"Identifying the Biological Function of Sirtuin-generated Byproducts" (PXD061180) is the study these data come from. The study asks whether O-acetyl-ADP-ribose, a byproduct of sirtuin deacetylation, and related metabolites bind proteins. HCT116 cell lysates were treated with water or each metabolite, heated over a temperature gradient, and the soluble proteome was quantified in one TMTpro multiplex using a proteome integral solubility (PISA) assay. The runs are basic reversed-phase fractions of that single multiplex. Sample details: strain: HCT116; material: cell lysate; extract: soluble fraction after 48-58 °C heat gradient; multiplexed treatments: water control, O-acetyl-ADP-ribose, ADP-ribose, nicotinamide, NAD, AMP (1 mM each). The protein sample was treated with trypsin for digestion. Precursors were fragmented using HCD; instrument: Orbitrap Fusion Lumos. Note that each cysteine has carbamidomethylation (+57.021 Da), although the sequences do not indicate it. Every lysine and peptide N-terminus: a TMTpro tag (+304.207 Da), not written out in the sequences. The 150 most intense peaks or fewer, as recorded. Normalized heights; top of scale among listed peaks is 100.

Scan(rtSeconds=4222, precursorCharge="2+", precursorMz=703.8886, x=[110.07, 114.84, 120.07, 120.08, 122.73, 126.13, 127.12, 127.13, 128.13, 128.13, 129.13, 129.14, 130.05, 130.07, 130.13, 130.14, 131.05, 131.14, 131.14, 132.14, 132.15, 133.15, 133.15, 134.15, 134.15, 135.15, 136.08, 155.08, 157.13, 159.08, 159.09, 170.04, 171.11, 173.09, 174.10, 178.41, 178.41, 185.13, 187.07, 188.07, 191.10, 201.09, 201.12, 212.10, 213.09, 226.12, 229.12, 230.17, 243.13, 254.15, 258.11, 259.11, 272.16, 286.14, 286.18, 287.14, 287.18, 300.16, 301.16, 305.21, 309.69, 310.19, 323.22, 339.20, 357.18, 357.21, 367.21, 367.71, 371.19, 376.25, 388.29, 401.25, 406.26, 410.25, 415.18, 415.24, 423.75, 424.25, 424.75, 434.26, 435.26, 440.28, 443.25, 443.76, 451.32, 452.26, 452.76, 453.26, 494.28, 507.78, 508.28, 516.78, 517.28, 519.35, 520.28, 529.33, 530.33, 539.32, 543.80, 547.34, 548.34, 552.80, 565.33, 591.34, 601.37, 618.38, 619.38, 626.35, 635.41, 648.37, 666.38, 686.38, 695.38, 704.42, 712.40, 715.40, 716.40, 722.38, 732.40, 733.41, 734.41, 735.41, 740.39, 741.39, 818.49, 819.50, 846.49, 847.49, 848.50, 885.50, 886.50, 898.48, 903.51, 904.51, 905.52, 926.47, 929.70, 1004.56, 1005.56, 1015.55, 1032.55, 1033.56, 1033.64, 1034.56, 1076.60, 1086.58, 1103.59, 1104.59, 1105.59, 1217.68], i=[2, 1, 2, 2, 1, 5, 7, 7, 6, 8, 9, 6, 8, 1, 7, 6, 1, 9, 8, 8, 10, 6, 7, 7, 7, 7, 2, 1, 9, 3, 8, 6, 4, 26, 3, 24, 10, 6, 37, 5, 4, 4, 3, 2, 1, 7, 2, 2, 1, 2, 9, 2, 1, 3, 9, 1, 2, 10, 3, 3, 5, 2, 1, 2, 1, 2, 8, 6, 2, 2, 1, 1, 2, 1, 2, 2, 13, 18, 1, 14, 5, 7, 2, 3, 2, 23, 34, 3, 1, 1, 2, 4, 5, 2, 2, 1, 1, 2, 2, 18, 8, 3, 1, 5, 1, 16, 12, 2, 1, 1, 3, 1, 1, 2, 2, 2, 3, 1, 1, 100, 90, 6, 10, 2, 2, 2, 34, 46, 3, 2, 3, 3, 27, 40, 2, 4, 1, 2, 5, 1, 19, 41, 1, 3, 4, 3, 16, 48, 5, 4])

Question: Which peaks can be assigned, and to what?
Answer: 120.07 = y1+ +T | 191.10 = y2+ +A | 434.26 = b1+ +E | 547.34 = b2+ +I | 618.38 = b3+ +A | 733.41 = b4+ +D | 846.49 = b5+ +L | 903.51 = b6+ +G | 1032.55 = b7+ +E | 1103.59 = b8+ +A | 173.09 = y2-H2O+ | 286.18 = y3-H2O+ | 357.21 = y4-H2O+ | 529.33 = b2-H2O+ | 715.40 = b4-H2O+ | 885.50 = b6-H2O+ | 406.26 = a1+ | 519.35 = a2+ | 818.49 = a5+ | 1004.56 = a7+ | 258.11 = int. GEA | 286.14 = int. DLG | 300.16 = int. IAD | 357.18 = int. ADLG | 371.19 = int. LGEA | 415.18 = int. DLGE | 305.21 = whole tag | 126.13 = reporter | 127.12 = reporter | 127.13 = reporter | 128.13 = reporter | 128.13 = reporter | 129.13 = reporter | 129.14 = reporter | 130.13 = reporter | 130.14 = reporter | 131.14 = reporter | 131.14 = reporter | 132.14 = reporter | 132.15 = reporter | 133.15 = reporter | 133.15 = reporter | 134.15 = reporter | 134.15 = reporter | 135.15 = reporter | 174.10 = y2-H2O+ M+1 | 259.11 = int. GEA M+1 | 287.14 = int. DLG M+1 | 287.18 = y3-H2O+ M+1 | 301.16 = int. IAD M+1 | 435.26 = b1+ M+1 | 548.34 = b2+ M+1 | 619.38 = b3+ M+1 | 734.41 = b4+ M+1 | 735.41 = b4+ M+2 | 819.50 = a5+ M+1

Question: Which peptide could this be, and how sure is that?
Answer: EIADLGEALAT [99%]

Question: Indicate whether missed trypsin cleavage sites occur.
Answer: Zero missed sites.

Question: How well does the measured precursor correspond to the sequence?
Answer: Theoretical m/z 703.8885; mass error +0.1 ppm.

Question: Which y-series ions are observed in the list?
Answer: y1 and y2.